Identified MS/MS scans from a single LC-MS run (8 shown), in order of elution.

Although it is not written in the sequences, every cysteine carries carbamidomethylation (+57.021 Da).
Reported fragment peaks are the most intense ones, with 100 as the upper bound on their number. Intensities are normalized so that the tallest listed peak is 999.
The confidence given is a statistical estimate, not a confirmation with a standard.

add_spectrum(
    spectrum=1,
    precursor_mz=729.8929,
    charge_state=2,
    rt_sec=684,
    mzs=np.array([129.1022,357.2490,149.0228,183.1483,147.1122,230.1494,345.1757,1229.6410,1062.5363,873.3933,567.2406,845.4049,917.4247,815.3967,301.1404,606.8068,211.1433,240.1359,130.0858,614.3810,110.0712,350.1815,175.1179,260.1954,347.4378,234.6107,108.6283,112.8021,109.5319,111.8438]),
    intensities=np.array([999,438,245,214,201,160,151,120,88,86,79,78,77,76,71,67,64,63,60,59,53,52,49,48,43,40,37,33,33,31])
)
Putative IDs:
  TKDQKEDEKPIK | secure
PTMs: none; Error: -0.9 ppm; Protein: 26S proteasome regulatory subunit 7 (G4V969); Residues: 12-23
Fragment annotation: 129.1022 y1-H2O, 130.0858 y1-NH3, 147.1122 y1, 230.1494 b2, 260.1954 y2, 345.1757 b3, 357.2490 y3, 606.8068 y10-NH3^2+, 614.3810 y5, 845.4049 b7, 1229.6410 y10

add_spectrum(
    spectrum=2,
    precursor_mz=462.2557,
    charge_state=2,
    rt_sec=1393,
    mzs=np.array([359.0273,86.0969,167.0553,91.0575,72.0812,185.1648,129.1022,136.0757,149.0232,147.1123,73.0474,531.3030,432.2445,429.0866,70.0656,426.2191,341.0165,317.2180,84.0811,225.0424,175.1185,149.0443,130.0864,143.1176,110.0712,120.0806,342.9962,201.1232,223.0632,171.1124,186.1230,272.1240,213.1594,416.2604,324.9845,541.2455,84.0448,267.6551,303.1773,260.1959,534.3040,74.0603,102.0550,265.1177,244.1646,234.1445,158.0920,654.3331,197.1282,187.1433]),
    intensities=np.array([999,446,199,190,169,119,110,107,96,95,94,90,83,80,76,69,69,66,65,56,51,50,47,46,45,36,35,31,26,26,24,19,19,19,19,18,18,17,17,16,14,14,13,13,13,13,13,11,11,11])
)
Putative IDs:
  GLVLDHGGR | secure
PTMs: none; Error: -1.7 ppm; Protein: Putative chaperonin containing t-complex protein 1, zeta subunit, tcpz (G4V5L4); Residues: 212-220
Fragment annotation: 72.0812 imm. V, 86.0969 imm. L/I, 110.0712 imm. H, 143.1176 a2, 158.0920 y1-NH3, 171.1124 b2, 175.1185 y1, 426.2191 y4, 541.2455 y5, 654.3331 y6

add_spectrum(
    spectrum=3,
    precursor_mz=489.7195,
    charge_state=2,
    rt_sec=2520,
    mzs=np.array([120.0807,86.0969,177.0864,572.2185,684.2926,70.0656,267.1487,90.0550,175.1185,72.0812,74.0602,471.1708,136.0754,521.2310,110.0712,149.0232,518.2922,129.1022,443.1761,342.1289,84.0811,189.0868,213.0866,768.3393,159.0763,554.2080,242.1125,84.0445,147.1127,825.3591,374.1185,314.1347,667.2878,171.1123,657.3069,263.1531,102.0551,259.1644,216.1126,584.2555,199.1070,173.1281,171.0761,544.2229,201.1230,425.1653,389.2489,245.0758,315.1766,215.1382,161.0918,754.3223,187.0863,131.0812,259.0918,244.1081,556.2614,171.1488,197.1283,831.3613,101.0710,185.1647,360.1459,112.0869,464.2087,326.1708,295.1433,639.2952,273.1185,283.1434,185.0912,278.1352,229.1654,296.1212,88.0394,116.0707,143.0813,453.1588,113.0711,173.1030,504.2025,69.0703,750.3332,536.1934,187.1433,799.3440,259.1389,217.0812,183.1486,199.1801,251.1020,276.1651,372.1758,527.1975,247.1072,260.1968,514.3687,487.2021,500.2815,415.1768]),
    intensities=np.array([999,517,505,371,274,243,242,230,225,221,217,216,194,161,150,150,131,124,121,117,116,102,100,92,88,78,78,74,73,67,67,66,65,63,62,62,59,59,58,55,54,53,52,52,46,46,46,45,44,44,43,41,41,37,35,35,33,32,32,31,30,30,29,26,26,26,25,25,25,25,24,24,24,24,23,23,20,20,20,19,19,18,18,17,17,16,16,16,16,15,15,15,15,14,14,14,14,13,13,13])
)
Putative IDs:
  FFYGSSDR | secure
PTMs: none; Error: +0.2 ppm
Fragment annotation: 88.0394 imm. D, 112.0869 imm. R-NH3, 120.0807 imm. F, 136.0754 imm. Y, 175.1185 y1, 267.1487 a2, 273.1185 y2-NH3, 295.1433 b2, 464.2087 y4, 504.2025 y5-NH3, 521.2310 y5, 684.2926 y6, 831.3613 y7

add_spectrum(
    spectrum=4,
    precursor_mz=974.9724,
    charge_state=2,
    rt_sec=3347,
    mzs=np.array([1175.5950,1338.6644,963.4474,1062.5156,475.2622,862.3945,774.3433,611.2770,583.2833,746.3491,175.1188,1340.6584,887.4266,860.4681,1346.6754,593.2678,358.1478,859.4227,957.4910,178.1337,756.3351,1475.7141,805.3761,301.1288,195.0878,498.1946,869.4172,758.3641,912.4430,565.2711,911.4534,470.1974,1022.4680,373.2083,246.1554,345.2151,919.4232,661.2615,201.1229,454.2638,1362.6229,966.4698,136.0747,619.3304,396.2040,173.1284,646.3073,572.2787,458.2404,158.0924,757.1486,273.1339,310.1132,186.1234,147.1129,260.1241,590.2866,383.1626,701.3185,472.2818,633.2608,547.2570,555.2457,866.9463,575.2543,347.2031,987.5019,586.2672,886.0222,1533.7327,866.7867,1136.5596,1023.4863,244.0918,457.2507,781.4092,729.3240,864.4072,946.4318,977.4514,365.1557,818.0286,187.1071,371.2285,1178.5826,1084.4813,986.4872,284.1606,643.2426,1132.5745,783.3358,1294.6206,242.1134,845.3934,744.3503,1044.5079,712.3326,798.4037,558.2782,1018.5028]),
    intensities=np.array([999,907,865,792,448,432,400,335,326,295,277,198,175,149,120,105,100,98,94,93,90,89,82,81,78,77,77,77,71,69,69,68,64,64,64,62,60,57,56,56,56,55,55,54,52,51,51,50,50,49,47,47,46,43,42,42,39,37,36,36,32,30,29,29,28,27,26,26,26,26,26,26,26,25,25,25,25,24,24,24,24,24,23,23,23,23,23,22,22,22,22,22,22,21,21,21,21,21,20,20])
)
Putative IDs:
  LSTDGHYLVTGSQDQTAR | secure
PTMs: none; Error: +0.8 ppm
Fragment annotation: 136.0747 imm. Y, 158.0924 y1-NH3, 173.1284 a2, 175.1188 y1, 195.0878 GH internal, 201.1229 b2, 244.0918 QD internal, 246.1554 y2, 273.1339 HY-CO internal, 284.1606 b3-H2O, 301.1288 HY internal, 310.1132 DGH internal, 347.2031 y3, 358.1478 GHY internal, 371.2285 LVTG internal, 457.2507 y4-H2O, 458.2404 y4-NH3, 475.2622 y4, 572.2787 y5-H2O, 583.2833 a6, 590.2866 y5, 593.2678 b6-H2O, 611.2770 b6, 701.3185 y6-NH3, 729.3240 b14-NH3^2+, 746.3491 a7, 756.3351 b7-H2O, 758.3641 y14-NH3^2+, 774.3433 b7, 805.3761 y7, 862.3945 y8, 869.4172 b8-H2O, 887.4266 b8, 946.4318 y9-NH3, 963.4474 y9, 986.4872 b9, 1044.5079 y10-H2O, 1062.5156 y10, 1175.5950 y11, 1338.6644 y12, 1475.7141 y13

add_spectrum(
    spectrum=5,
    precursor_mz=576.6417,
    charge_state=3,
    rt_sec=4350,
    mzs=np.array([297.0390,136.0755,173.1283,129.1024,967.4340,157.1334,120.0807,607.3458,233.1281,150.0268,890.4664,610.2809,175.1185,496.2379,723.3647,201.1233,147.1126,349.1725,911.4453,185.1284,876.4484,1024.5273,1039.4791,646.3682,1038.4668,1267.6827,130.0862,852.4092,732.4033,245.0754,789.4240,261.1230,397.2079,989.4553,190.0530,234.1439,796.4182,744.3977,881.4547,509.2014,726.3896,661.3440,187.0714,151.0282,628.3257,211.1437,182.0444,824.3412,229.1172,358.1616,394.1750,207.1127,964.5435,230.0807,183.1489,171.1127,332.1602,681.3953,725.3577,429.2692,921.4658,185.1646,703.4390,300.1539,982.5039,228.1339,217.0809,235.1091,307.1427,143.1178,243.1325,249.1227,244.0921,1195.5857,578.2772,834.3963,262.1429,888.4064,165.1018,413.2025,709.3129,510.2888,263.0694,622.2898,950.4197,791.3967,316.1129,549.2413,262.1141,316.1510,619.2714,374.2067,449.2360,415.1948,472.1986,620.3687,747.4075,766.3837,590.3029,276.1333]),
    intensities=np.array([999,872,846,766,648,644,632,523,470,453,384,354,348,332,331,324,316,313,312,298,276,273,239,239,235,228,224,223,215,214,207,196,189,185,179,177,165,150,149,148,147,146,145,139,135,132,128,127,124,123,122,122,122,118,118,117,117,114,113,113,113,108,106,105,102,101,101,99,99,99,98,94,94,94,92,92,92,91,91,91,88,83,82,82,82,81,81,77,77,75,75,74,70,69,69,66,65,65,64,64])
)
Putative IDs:
  SLPYATLTHHPLYSK | secure
PTMs: none; Error: -0.6 ppm; Protein: HSac2 domain-containing protein (G4VTM0); Residues: 162-176
Fragment annotation: 129.1024 y1-H2O, 130.0862 y1-NH3, 136.0755 imm. Y, 147.1126 y1, 173.1283 a2, 201.1233 b2, 234.1439 y2, 332.1602 PYA internal, 374.2067 LPY internal, 397.2079 y3, 449.2360 YATL internal, 510.2888 y4, 590.3029 y10-NH3^2+, 607.3458 y5, 726.3896 y6-H2O, 744.3977 y6, 791.3967 b14^2+, 881.4547 y7, 982.5039 y8, 1267.6827 y11

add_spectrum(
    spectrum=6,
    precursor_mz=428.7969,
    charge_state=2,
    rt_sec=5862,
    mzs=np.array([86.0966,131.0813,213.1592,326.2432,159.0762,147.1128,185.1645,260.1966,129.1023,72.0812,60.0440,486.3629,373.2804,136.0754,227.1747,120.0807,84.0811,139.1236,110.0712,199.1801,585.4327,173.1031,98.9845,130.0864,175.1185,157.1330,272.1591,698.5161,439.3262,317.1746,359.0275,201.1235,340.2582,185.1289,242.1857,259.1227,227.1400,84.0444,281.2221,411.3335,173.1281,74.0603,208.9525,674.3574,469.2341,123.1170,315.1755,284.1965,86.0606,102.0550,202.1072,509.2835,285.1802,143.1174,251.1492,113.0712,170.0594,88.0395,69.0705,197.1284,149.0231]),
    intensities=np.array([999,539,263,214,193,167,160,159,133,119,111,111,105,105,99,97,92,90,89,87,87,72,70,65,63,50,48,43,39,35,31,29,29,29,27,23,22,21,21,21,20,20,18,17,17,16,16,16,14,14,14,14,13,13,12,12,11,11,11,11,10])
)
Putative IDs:
  SALVILLK | secure
PTMs: none; Error: -0.1 ppm; Protein: CAAX prenyl protease (G4VC95); Residues: 431-438
Fragment annotation: 60.0440 a1, 72.0812 imm. V, 84.0811 imm. K-NH3, 86.0966 imm. L/I, 129.1023 y1-H2O, 130.0864 y1-NH3, 131.0813 a2, 147.1128 y1, 157.1330 AL-CO internal, 159.0762 b2, 185.1289 AL internal, 185.1645 LV-CO internal, 199.1801 IL-CO internal, 213.1592 LV internal, 227.1747 IL internal, 242.1857 y2-H2O, 260.1966 y2, 272.1591 b3, 284.1965 ALV internal, 326.2432 LVI internal, 340.2582 ILL internal, 373.2804 y3, 439.3262 LVIL internal, 486.3629 y4, 585.4327 y5, 698.5161 y6

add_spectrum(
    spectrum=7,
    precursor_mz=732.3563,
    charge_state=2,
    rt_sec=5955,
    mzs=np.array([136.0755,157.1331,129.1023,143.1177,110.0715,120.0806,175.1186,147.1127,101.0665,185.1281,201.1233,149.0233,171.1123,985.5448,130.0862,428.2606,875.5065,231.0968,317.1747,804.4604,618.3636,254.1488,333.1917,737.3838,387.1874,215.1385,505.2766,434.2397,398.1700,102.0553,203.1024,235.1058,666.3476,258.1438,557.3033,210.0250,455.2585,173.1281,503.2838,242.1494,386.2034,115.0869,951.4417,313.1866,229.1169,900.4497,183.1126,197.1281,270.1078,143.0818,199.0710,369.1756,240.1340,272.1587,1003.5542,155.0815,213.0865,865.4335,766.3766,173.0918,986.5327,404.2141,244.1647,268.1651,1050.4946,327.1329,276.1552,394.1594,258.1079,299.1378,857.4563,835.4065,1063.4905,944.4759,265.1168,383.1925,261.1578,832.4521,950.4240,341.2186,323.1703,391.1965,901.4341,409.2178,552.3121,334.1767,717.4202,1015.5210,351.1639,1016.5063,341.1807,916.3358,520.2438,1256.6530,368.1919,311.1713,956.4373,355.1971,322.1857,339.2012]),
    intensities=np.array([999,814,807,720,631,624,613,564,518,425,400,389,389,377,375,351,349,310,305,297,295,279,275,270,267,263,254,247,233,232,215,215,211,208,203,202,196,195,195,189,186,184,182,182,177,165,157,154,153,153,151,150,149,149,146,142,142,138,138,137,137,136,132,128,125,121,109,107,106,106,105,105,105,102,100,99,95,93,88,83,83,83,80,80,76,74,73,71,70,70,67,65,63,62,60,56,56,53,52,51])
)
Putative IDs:
  GITEYYAYVQEK | secure
PTMs: none; Error: +0.0 ppm; Protein: RNA helicase (A0A3Q0KVF3); Residues: 252-263
Fragment annotation: 102.0553 imm. E, 129.1023 y1-H2O, 130.0862 y1-NH3, 136.0755 imm. Y, 143.1177 a2, 147.1127 y1, 171.1123 b2, 244.1647 a3, 254.1488 b3-H2O, 258.1438 y2-H2O, 272.1587 b3, 276.1552 y2, 334.1767 AYV internal, 383.1925 b4-H2O, 386.2034 y3-H2O, 387.1874 y3-NH3, 391.1965 YVQ internal, 394.1594 TEY internal, 398.1700 YYA internal, 404.2141 y3, 503.2838 y4, 520.2438 YVQE internal, 666.3476 y5, 737.3838 y6, 900.4497 y7, 1063.4905 y8

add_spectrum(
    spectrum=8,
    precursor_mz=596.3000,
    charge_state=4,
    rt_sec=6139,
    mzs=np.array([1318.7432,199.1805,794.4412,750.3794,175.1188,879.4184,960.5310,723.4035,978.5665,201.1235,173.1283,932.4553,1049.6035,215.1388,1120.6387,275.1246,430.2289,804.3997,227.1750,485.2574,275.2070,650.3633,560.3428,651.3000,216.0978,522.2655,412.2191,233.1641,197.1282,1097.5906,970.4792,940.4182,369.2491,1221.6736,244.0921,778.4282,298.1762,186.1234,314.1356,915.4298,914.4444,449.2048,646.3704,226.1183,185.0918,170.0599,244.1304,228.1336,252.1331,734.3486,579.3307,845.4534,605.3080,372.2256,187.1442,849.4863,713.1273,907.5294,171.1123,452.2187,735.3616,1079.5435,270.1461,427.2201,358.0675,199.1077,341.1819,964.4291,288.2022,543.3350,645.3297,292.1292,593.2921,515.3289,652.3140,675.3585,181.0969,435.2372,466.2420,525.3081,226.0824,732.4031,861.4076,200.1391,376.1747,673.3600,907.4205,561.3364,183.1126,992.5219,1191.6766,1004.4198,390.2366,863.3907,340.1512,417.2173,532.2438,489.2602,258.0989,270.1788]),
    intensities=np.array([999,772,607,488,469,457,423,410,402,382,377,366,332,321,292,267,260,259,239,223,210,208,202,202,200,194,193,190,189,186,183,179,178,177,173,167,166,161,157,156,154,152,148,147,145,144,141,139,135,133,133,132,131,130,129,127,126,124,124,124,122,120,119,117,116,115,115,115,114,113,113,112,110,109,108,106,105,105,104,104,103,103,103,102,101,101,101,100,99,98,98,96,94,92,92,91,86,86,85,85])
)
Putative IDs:
  HHTIQTEQYFHSQVMNIIR | probable
PTMs: none; Error: +0.4 ppm
Fragment annotation: 175.1188 y1, 275.1246 b2, 288.2022 y2, 376.1747 b3, 489.2602 b4, 515.3289 y4, 646.3704 y5, 960.5310 y8, 1097.5906 y9

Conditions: In terms of species, the sample is from Schistosoma mansoni. Conditions of this sample: material: male head; time: adult, 45 days after mouse infection; sex: male. Proteolysis was carried out with trypsin.